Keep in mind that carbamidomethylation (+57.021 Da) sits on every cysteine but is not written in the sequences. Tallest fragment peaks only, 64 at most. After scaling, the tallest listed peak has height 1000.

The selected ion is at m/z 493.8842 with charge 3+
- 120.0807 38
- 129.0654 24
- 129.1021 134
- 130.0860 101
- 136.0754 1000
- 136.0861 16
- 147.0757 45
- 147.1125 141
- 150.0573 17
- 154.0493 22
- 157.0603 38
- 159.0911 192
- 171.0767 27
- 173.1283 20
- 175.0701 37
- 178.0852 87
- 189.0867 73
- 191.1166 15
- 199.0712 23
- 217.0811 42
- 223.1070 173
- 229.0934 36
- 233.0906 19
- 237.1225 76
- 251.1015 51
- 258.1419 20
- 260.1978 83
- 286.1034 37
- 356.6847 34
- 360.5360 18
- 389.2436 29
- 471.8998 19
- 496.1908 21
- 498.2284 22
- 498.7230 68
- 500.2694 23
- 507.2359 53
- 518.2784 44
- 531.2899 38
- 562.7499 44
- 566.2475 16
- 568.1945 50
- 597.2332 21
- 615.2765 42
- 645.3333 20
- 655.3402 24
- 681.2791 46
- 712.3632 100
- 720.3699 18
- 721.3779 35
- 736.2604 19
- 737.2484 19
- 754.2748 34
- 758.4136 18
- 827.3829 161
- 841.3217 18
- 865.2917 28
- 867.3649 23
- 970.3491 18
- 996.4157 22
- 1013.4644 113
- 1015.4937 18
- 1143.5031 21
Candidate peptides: {"YSSEWDGHEELK": "very high, 99%"}
Mods: none | Formula: C65H90N16O24 | Monoisotopic mass: 1478.6314 Da | Share of listed intensity explained: 75% | Bonds covered: 9 of 11 | Source protein: Bridging integrator 2 (BIN2, Q9UBW5) | Residues: 89-100 | Species: Homo sapiens | Neutral mass: 1478.631 Da
What each peak is:
- y1, 147.11
- y2, 260.20
- y3, 389.24
- y4, 518.28
- y5, 655.34
- y6, 712.36
- y6^2, 356.68
- y7, 827.38
- y8, 1013.46
- y8^2, 507.24
- y10^2, 615.28
- b2, 251.10
- y1-H2O, 129.10
- y1-NH3, 130.09
- y4-H2O, 500.27
- y8-H2O^2, 498.23
- y8-NH3^2, 498.72
- y9-H2O^2, 562.75
- b2-H2O, 233.09
- a2, 223.11
- int(SS-CO), 147.08
- int(SS-H2O), 157.06
- int(SS), 175.07
- int(SE-CO), 189.09
- int(SE-H2O), 199.07
- int(SE), 217.08
- int(WDGH), 496.19
- imm(Y), 136.08
- imm(W), 159.09

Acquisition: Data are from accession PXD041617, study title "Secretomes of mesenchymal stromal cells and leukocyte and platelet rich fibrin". The biological source of the sample is Homo sapiens. The proteins underwent trypsin digestion. For these measurements the instrument was LTQ Orbitrap Elite and fragmentation was done by HCD.